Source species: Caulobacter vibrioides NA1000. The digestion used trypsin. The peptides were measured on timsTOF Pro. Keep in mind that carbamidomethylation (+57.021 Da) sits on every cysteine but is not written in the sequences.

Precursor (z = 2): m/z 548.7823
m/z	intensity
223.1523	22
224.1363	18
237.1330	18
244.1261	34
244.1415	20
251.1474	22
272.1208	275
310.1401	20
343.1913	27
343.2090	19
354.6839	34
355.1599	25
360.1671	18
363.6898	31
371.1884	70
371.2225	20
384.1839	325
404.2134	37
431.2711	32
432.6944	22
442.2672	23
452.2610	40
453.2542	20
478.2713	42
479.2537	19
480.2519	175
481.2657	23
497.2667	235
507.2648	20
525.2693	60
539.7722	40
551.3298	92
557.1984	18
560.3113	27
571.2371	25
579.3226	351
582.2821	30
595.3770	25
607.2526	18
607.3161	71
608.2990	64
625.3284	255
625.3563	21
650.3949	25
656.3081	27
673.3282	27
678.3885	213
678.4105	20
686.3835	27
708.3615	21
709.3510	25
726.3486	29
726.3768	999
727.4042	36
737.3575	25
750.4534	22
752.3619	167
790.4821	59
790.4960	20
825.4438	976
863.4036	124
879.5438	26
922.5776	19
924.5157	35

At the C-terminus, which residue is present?
Glutamate [E].

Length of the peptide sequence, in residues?
The peptide is 10 residues long.

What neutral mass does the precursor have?
From (m/z − 1.00728) × 2 we get 1095.550 Da.

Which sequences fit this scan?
{"DGVVTQLHVE": "99%"}

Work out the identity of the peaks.
726.38 y6
825.44 y7
384.18 y3
272.12 b3
625.33 y5
497.27 y4
480.25 int TQLH
607.32 y5-H2O
371.19 b4
608.30 y5-NH3
478.27 int QLHV
539.77 prec-H2O++
404.21 y7-H2O++
924.52 y8
354.68 y6-H2O++
244.13 a3
363.69 y6++
582.28 b6-H2O
709.35 y6-NH3
251.15 int LH
223.15 int LH-CO
708.36 y6-H2O
479.25 y4-H2O
237.13 int HV

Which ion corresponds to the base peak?
For m/z 726.3768, the assignment is y6: the last 6 residues (TQLHVE), charge 1+.

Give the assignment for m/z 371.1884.
The m/z 371.1884 peak is b4, meaning the first 4 residues (DGVV), charge 1+.